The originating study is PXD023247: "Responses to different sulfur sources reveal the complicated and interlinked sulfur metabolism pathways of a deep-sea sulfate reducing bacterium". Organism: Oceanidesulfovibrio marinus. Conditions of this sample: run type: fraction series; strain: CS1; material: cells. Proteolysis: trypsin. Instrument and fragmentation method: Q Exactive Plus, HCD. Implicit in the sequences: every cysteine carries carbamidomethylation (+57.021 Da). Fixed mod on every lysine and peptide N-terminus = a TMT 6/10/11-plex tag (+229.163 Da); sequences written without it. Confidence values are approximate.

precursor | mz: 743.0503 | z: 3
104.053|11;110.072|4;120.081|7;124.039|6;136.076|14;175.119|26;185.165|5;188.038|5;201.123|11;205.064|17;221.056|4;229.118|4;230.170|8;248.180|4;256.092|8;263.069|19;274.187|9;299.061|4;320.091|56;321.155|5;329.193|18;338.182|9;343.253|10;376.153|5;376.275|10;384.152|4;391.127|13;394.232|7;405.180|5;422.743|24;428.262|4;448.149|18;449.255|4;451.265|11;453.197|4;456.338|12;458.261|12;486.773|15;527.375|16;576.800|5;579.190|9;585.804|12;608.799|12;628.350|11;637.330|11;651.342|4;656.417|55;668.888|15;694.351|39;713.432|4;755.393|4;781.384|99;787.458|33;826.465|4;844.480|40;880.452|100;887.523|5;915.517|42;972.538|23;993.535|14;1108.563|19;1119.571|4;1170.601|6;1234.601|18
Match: LLAEMGAGM[+15.9949]DIVSGGELYR
Confidence: almost certain, 99%
Formula: C93[13C]4H160N23[15N]O31S2
From protein: Diaminopimelate decarboxylase (lysA, A0ABX6NBZ9)
Position in protein: 70-88
Observed mass: 2226.129 Da
Ion assignments: 175.119 = y1, 338.182 = y2, 451.265 = y3, 637.330 = y5, 694.351 = y6, 781.384 = y7, 880.452 = y8, 993.535 = y9, 1108.563 = y10, 343.253 = b1, 456.338 = b2, 527.375 = b3, 656.417 = b4, 787.458 = b5, 844.480 = b6, 915.517 = b7, 972.538 = b8, 1119.571 = b9, 1234.601 = b10, 321.155 = y2-NH3, 826.465 = b6-H2O, 1170.601 = b10-CH4SO, 887.523 = a7, 201.123 = internal-DI-CO, 205.064 = internal-GM[+15.9949], 229.118 = internal-DI, 263.069 = internal-M[+15.9949]D, 320.091 = internal-GM[+15.9949]D, 376.153 = internal-M[+15.9949]DI, 391.127 = internal-AGM[+15.9949]D, 104.053 = Imm-M, 136.076 = Imm-Y, 230.170 = tag ion